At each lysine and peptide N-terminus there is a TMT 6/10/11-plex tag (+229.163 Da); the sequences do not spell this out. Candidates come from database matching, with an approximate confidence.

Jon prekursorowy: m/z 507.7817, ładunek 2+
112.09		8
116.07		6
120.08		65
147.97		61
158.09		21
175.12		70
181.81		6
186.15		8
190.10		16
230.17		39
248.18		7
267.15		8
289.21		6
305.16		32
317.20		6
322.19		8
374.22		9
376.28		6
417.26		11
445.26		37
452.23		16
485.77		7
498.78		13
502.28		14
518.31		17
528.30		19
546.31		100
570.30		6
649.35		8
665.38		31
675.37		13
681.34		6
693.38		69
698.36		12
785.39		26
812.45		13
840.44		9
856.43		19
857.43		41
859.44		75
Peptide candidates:
1. SGATFFR: 99%
PTMs: only the fixed ones
Molecular formula: C44[13C]4H72N11[15N]O12
Theoretical neutral mass: 1013.5497 Da
Precursor mass error: -0.9 ppm
Cleavages seen: 6 of 6
From protein: Calcium uptake protein 2, mitochondrial (MICU2, A0A8C0TJL2)
Position in protein: 143-149
Species: Canis lupus
Precursor neutral mass: 1013.549 Da
Order not fixed by the main ion series: none
Peak identities:
112.09		8 = R-NH3 immonium
116.07		6 = unknown
120.08		65 = F immonium
147.97		61 = unknown
158.09		21 = y1-NH3
175.12		70 = y1
181.81		6 = unknown
186.15		8 = unknown
190.10		16 = unknown
230.17		39 = whole tag
248.18		7 = unknown
267.15		8 = unknown
289.21		6 = a1
305.16		32 = y2-NH3
317.20		6 = b1
322.19		8 = y2
374.22		9 = b2
376.28		6 = unknown
417.26		11 = a3
445.26		37 = b3
452.23		16 = y3-NH3
485.77		7 = unknown
498.78		13 = parent-H2O²⁺
502.28		14 = unknown
518.31		17 = a4
528.30		19 = b4-H2O
546.31		100 = b4
570.30		6 = y4
649.35		8 = unknown
665.38		31 = a5
675.37		13 = b5-H2O
681.34		6 = y6-NH3
693.38		69 = b5
698.36		12 = y6
785.39		26 = unknown
812.45		13 = a6
840.44		9 = b6
856.43		19 = unknown
857.43		41 = unknown
859.44		75 = unknown

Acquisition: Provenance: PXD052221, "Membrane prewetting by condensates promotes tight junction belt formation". organism=Canis lupus familiaris. Experimental condition: strain: MDCK-II. The peptides come from proteins digested with trypsin. The mass spectrometer was Orbitrap Fusion Lumos.